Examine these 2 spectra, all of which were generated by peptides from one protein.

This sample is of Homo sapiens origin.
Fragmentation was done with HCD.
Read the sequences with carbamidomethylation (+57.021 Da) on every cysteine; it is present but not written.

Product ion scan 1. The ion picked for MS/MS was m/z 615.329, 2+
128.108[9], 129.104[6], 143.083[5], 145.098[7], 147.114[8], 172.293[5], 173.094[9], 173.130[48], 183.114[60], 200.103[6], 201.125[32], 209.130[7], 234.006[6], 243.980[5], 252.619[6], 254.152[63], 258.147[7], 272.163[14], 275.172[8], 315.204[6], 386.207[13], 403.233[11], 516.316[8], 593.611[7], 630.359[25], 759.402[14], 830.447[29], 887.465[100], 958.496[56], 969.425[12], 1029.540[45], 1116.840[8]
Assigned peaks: y1 +K = 147.114, y2 +Q = 275.172, y3 +Q = 403.233, y4 +I = 516.316, y5 +N = 630.359, y6 +E = 759.402, y7 +A = 830.447, y8 +G = 887.465, y9 +A = 958.496, y10 +A = 1029.540, b2 +VT = 201.125, b3 +A = 272.163, y1-H2O = 129.104, y2-NH3 = 258.147, y3-NH3 = 386.207, b2-H2O = 183.114, b3-H2O = 254.152, a2 = 173.130, int. AA = 143.083, int. TA-CO = 145.098, int. TA = 173.094, int. AAG = 200.103
Call: VTAAGAENIQQK [very strong, 99%]

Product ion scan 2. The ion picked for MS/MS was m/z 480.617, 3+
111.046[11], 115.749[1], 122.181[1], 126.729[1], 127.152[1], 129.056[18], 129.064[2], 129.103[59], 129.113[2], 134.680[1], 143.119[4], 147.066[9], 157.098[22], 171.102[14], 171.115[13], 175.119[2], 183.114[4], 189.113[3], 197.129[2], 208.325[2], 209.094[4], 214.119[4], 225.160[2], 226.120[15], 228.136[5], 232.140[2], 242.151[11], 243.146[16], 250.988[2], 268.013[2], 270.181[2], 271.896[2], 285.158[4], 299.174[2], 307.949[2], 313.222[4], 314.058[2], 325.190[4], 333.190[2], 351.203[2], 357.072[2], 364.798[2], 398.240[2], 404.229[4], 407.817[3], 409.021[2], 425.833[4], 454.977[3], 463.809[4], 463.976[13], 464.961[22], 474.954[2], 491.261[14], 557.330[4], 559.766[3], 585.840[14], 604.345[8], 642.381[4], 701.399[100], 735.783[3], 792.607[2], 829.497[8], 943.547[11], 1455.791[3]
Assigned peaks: y1 +R = 175.119, y2 +G = 232.140, y3 +T = 333.190, y4 +A = 404.229, y5 +S = 491.261, y6 +L = 604.345, y7 +P = 701.399, y7 2+ = 351.203, y8 +K = 829.497, y9 +N = 943.547, y11 2+ +AV = 557.330, y12 2+ +G = 585.840, y13 2+ +L = 642.381, b2 +GV = 157.098, b3 +L = 270.181, b5 +GA = 398.240, a2 = 129.103, int. LG-CO = 143.119, int. LG = 171.115, int. VN = 214.119, int. GAV = 228.136, int. LGA = 242.151, int. NK = 243.146, int. AVN = 285.158
Call: GVLGAVNKPLSATGR [very strong, 99%]

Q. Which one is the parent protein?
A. Sister chromatid cohesion protein PDS5 homolog A (PDS5A, Q29RF7).

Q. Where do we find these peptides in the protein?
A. GVLGAVNKPLSATGR (1139-1153), VTAAGAENIQQK (1241-1252).

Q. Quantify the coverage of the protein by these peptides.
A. 27 of 1337 residues (2%).